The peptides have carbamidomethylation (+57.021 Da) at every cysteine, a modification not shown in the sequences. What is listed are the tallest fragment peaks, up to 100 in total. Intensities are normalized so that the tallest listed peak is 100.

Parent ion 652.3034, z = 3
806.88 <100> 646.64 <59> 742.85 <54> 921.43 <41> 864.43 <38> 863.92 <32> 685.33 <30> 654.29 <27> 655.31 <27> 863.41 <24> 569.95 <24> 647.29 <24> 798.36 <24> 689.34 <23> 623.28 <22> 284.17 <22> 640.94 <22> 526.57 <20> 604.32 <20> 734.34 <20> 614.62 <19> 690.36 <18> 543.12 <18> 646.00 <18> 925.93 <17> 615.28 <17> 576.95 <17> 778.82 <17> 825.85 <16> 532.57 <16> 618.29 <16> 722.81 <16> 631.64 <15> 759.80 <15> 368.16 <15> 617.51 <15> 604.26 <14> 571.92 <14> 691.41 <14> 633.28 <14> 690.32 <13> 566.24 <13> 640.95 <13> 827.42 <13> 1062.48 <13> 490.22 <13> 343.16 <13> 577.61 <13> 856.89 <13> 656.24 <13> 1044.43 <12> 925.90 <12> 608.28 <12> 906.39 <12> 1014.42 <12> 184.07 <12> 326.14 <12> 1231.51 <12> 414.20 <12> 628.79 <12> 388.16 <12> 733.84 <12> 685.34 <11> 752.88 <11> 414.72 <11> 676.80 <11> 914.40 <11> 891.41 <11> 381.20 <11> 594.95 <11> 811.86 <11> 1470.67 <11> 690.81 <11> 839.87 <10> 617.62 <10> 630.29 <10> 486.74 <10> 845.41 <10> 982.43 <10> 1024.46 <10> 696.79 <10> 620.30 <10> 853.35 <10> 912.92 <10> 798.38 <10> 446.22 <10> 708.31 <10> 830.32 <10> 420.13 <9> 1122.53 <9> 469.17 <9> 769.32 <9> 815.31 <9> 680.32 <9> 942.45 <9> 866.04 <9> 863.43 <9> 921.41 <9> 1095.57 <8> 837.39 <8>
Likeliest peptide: NDIQDLHEYHSGYVHK, near certain
PTMs: none
Matched intensity: 26%
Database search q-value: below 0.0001
Annotated peaks: 284.17 (y_2) | 326.14 (b_3-NH3) | 343.16 (b_3) | 486.74 (y_8-H2O++) | 628.79 (y_10++) | 633.28 (b_10++) | 646.64 (p-NH3+++) | 676.80 (b_11++) | 685.34 (y_11++) | 690.36 (y_6) | 696.79 (b_12-NH3++) | 733.84 (y_12-H2O++) | 734.34 (y_12-NH3++) | 742.85 (y_12++) | 798.36 (y_13-NH3++) | 806.88 (y_13++) | 827.42 (y_7) | 863.43 (y_14++)

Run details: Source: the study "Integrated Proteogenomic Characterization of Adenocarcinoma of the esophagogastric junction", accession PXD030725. The sample was prepared from Homo sapiens. Conditions of this sample: material: esophagogastric junction tissue. Proteins were cut into peptides with trypsin. Spectrometer: autoflex.